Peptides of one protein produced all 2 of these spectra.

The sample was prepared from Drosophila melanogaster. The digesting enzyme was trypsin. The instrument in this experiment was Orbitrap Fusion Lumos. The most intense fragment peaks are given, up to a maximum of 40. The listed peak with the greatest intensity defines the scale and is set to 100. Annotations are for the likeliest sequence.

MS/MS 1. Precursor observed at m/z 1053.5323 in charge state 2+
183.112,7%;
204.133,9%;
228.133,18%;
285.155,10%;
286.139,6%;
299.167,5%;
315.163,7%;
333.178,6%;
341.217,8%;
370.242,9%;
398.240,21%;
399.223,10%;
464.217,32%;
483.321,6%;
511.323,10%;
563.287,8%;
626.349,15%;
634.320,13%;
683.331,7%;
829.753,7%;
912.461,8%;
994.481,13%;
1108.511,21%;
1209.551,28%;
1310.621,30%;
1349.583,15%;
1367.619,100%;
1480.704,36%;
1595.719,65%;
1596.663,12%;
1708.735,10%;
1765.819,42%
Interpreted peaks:
204.133  y(2) +GK
333.178  y(3) +E
464.217  y(4) +M
563.287  y(5) +V
634.320  y(6) +A
994.481  y(9) +SC(cam)L
1108.511  y(10) +N
1209.551  y(11) +T
1310.621  y(12) +T
1367.619  y(13) +G
1480.704  y(14) +L
1595.719  y(15) +D
1765.819  y(17) +GI
228.133  b(3) +GAV
341.217  b(4) +I
398.240  b(5) +G
511.323  b(6) +I
626.349  b(7) +D
315.163  y(3)-18
370.242  a(5)
286.139  int(GID)
399.223  int(IGID)
Hits:
1) GAVIGIDLGTTNSC(cam)LAVMEGK | near certain, 99%

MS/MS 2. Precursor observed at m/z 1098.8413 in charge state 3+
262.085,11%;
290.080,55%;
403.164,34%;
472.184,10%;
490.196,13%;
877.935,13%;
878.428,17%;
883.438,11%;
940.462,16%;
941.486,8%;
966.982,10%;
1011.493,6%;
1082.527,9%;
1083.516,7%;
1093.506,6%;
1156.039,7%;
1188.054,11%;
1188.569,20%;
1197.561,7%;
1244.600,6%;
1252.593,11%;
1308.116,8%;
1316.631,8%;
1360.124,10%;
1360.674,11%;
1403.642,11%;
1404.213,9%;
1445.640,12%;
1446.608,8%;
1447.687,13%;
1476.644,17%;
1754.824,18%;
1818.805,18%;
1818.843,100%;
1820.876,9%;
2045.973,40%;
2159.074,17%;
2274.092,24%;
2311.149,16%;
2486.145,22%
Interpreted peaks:
883.438  y(7)
940.462  y(8) +G
1011.493  y(9) +A
1082.527  y(10) +A
1197.561  y(11) +D
1445.640  y(13) +TM(ox)
1818.843  y(16) +PYL
2045.973  y(18) +NL
2159.074  y(19) +I
2274.092  y(20) +D
1188.054  y(21)^2 +T
290.080  b(2) +C(cam)E
403.164  b(3) +L
490.196  b(4) +S
1476.644  b(13)
2486.145  y(22)-17
472.184  b(4)-18
262.085  a(2)
Hits:
1) C(cam)ELSSSQQTDINLPYLTM(ox)DAAGPQHM(ox)NLK | near certain, 99%

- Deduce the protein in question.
  Heat shock 70 kDa protein cognate 5 (Hsc70-5, P29845).

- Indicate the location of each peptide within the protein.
  GAVIGIDLGTTNSCLAVMEGK (52-72), CELSSSQQTDINLPYLTMDAAGPQHMNLK (317-345).

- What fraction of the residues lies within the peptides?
  50/686 residues (7%).